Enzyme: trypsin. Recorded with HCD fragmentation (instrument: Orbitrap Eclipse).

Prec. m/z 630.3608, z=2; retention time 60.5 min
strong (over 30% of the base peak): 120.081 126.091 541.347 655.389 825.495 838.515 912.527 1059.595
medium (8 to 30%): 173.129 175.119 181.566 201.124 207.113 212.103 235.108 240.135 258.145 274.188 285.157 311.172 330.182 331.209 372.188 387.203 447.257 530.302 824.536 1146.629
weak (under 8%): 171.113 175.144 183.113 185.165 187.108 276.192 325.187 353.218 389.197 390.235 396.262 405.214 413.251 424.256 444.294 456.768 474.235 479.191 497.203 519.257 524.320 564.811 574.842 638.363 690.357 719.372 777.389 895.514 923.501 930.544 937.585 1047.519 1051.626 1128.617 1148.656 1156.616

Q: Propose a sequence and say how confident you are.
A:
1. LSFSK[+42.0106]NPLGVR (99%)

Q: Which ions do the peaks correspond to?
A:
541.347  y5
912.527  y8
655.389  y6
120.081  imm F
825.495  y7
1059.595  y9
126.091  imm K(ac)-NH3
1146.629  y10
331.209  y3
175.119  y1
173.129  a2
201.124  b2
207.113  internal SF-CO
330.182  b3-H2O
240.135  internal SK[+42.0106]-H2O
212.103  internal NP
387.203  internal FSK[+42.0106]-H2O
235.108  internal SF
372.188  internal SK[+42.0106]N
258.145  internal SK[+42.0106]
530.302  y9++
274.188  y2
285.157  internal K[+42.0106]N
456.768  y8++
413.251  y7++
325.187  internal NPL
519.257  internal FSK[+42.0106]N
444.294  y4
638.363  y6-NH3
183.113  b2-H2O
719.372  b6
524.320  y5-NH3
1128.617  y10-H2O
405.214  internal FSK[+42.0106]
564.811  y10-H2O++
171.113  internal LG